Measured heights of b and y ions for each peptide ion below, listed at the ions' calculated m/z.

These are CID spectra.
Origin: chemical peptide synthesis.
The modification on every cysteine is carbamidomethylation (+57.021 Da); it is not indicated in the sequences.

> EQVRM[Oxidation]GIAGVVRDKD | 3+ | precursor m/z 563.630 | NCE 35
258.108 3 b(2)
262.140 10 y(2)
316.672 7 y(5)++
357.177 3 b(3)
359.171 3 b(6)++
366.206 14 y(6)++
377.167 7 y(3)
394.717 34 y(7)++
415.713 21 b(7)++
430.235 52 y(8)++
451.232 17 b(8)++
479.742 24 b(9)++
486.777 24 y(9)++
513.278 24 b(4)
515.288 34 y(10)++
529.277 17 b(10)++
533.268 41 y(4)
578.811 7 b(11)++
588.806 14 y(11)++
632.336 69 y(5)
656.861 28 b(12)++
660.313 14 b(5)
666.856 24 y(12)++
714.375 55 b(13)++
716.390 55 y(13)++
717.335 62 b(6)
731.405 34 y(6)
778.422 55 b(14)++
780.420 17 y(14)++
788.426 100 y(7)
830.419 17 b(7)
859.463 83 y(8)
901.456 10 b(8)
958.477 10 b(9)
1029.569 3 y(10)

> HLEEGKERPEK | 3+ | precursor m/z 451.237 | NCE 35
147.113 9 y(1)
187.108 4 y(3)++
251.150 41 b(2)
265.158 4 y(4)++
276.155 4 y(2)
283.632 4 b(5)++
329.680 5 y(5)++
347.680 9 b(6)++
373.208 41 y(3)
380.193 9 b(3)
393.727 7 y(6)++
412.201 16 b(7)++
422.238 100 y(7)++
486.759 18 y(8)++
490.251 16 b(8)++
509.235 46 b(4)
529.309 23 y(4)
551.280 38 y(9)++
566.257 14 b(5)
603.299 57 b(10)++
607.822 50 y(10)++
658.352 18 y(5)
694.352 4 b(6)
823.394 4 b(7)
843.468 4 y(7)

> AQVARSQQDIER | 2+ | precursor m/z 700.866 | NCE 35
200.103 1 b(2)
299.171 3 b(3)
304.162 2 y(2)
417.246 58 y(3)
492.746 2 b(9)++
516.265 1 y(8)++
526.310 8 b(5)
532.273 4 y(4)
551.784 3 y(9)++
601.318 3 y(10)++
613.342 2 b(6)
660.331 4 y(5)
741.400 5 b(7)
788.390 3 y(6)
869.459 6 b(8)
875.422 20 y(7)
984.486 100 b(9)
1097.570 8 b(10)
1226.612 27 b(11)

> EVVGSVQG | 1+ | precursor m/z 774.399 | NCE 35
229.118 2 b(2)
303.166 6 y(3)
328.187 6 b(3)
385.208 9 b(4)
390.198 6 y(4)
447.220 25 y(5)
472.240 27 b(5)
546.288 98 y(6)
571.309 83 b(6)
699.367 100 b(7)

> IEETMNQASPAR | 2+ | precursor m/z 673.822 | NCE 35
243.134 16 b(2)
246.156 3 y(2)
343.209 97 y(3)
372.177 10 b(3)
430.241 100 y(4)
473.224 10 b(4)
501.278 51 y(5)
552.759 23 y(10)++
604.265 20 b(5)
617.280 9 y(11)++
629.337 20 y(6)
718.308 8 b(6)
743.379 61 y(7)
846.366 15 b(7)
874.420 28 y(8)
917.403 35 b(8)
975.468 39 y(9)
1004.435 44 b(9)
1101.488 1 b(10)
1104.510 42 y(10)
1172.525 7 b(11)
1233.553 2 y(11)

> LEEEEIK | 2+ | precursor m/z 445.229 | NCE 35
147.113 2 y(1)
243.134 37 b(2)
260.197 11 y(2)
372.177 4 b(3)
389.239 2 y(3)
501.219 2 b(4)
518.282 7 y(4)
630.262 8 b(5)
647.325 100 y(5)
743.346 4 b(6)
776.367 16 y(6)

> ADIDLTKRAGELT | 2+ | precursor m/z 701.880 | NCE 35
300.155 4 b(3)
415.182 10 b(4)
438.251 1 y(8)++
457.259 1 b(8)++
490.251 2 y(5)
492.777 5 b(9)++
494.793 17 y(9)++
521.288 2 b(10)++
528.266 6 b(5)
552.306 13 y(10)++
585.809 12 b(11)++
608.848 100 y(11)++
629.314 8 b(6)
642.351 22 b(12)++
646.352 16 y(6)
666.362 18 y(12)++
757.409 4 b(7)
774.447 15 y(7)
875.495 22 y(8)
913.510 5 b(8)
984.547 14 b(9)
988.579 8 y(9)
1041.569 2 b(10)
1103.605 7 y(10)
1170.611 2 b(11)

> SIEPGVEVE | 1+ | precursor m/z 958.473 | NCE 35
583.309 9 b(6)
629.314 100 y(6)
712.351 20 b(7)
758.357 15 y(7)
811.420 41 b(8)

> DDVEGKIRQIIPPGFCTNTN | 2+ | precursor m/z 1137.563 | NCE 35
757.373 1 b(7)
908.480 2 y(16)++
910.372 3 y(8)
913.474 2 b(8)
963.991 1 b(17)++
973.002 1 y(17)++
1007.425 85 y(9)
1021.012 2 b(18)++
1022.536 3 y(18)++
1071.536 6 b(19)++
1080.049 2 y(19)++
1120.509 8 y(10)
1154.616 5 b(10)
1267.700 100 b(11)
1364.753 3 b(12)
1517.753 2 y(13)
1518.828 2 b(14)
1665.896 1 b(15)

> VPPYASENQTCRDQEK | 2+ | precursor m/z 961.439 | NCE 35
404.214 3 y(3)
519.241 1 y(4)
528.282 2 b(5)
654.286 1 y(10)++
675.342 1 y(5)
697.802 1 y(11)++
733.320 1 y(12)++
744.356 6 b(7)
759.836 2 b(13)++
814.852 2 y(13)++
823.865 3 b(14)++
835.373 4 y(6)
863.378 31 y(14)++
888.386 12 b(15)++
911.905 100 y(15)++
936.420 6 y(7)
986.458 2 b(9)
1064.479 3 y(8)
1178.522 9 y(9)
1247.536 2 b(11)
1307.564 4 y(10)
1394.596 10 y(11)
1403.637 3 b(12)
1465.634 6 y(12)
1518.664 17 b(13)
1628.697 6 y(13)
1646.723 2 b(14)
1725.750 23 y(14)

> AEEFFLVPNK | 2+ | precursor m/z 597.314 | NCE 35
201.087 5 b(2)
261.156 3 y(2)
330.130 5 b(3)
358.208 100 y(3)
359.218 14 y(6)++
432.753 1 y(7)++
457.277 55 y(4)
477.198 7 b(4)
497.274 4 y(8)++
561.795 1 y(9)++
570.361 19 y(5)
624.266 9 b(5)
717.429 16 y(6)
737.350 47 b(6)
836.419 92 b(7)
864.498 12 y(7)
933.472 3 b(8)
993.540 11 y(8)
1047.515 2 b(9)

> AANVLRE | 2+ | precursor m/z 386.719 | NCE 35
143.081 17 b(2)
148.060 14 y(1)
257.124 17 b(3)
304.162 26 y(2)
313.193 14 b(6)++
315.682 31 y(5)++
351.201 5 y(6)++
356.193 50 b(4)
417.246 100 y(3)
469.277 15 b(5)
516.314 28 y(4)
625.378 31 b(6)
630.357 73 y(5)
701.394 3 y(6)

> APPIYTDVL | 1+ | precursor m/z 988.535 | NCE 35
379.234 2 b(4)
542.297 9 b(5)
610.308 2 y(5)
643.345 6 b(6)
758.372 18 b(7)
820.445 8 y(7)
857.440 100 b(8)
917.498 8 y(8)

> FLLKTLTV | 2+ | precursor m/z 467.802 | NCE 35
219.134 7 y(2)
261.160 40 b(2)
374.244 7 b(3)
394.268 2 y(7)++
409.263 13 b(7)++
433.266 2 y(4)
502.339 2 b(4)
561.361 14 y(5)
603.386 2 b(5)
674.445 100 y(6)
716.471 10 b(6)
787.529 3 y(7)
817.518 21 b(7)